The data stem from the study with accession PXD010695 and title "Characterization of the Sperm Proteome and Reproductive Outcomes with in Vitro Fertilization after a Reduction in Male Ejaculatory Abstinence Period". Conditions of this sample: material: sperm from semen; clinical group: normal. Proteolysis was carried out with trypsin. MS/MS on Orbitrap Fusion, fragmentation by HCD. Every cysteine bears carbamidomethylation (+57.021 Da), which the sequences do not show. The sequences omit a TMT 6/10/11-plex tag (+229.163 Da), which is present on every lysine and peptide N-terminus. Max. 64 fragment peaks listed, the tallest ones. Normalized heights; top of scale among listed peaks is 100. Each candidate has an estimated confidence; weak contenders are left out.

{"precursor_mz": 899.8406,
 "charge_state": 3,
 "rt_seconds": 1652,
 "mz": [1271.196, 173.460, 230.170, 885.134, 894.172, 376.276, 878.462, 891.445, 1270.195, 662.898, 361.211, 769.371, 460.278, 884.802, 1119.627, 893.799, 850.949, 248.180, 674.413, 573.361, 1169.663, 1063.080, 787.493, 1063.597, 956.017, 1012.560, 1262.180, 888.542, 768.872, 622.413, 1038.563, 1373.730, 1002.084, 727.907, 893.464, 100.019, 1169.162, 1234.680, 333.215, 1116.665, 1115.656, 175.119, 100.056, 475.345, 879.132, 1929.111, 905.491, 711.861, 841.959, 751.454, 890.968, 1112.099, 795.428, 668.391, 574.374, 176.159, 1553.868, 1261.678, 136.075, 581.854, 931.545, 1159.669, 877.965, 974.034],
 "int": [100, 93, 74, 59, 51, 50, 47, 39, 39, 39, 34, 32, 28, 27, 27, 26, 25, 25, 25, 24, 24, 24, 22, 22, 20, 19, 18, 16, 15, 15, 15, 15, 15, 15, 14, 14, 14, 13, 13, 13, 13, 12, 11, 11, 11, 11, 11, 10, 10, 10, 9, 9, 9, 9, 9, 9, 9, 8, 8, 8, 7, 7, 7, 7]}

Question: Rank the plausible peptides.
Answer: MVLTLTQQNDESKEFVK - secure

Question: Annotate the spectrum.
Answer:
* 230.170 = tag ion
* 333.215 = a1
* 361.211 = b1
* 376.276 = y1
* 460.278 = b2
* 475.345 = y2
* 573.361 = b3
* 622.413 = y3
* 662.898 = y7++
* 674.413 = b4
* 751.454 = y4
* 787.493 = b5
* 888.542 = b6
* 894.172 = precursor-NH3+++
* 905.491 = y11++
* 956.017 = y12++
* 974.034 = b13++
* 1012.560 = y13++
* 1038.563 = b14++
* 1063.080 = y14++
* 1112.099 = b15++
* 1119.627 = y15++
* 1169.162 = y16++
* 1169.663 = y16++ isotope
* 1373.730 = b10
* 1553.868 = y9

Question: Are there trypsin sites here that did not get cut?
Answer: 1 skipped, after K13.

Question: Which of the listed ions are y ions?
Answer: y1, y2, y3, y4, y7, y9, y11, y12, y13, y14, y15 and y16.

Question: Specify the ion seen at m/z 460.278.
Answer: m/z: 460.278 | Ion: b2 | Description: the first 2 residues (MV), charge 1+

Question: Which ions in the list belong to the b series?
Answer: b1, b2, b3, b4, b5, b6, b10, b13, b14 and b15.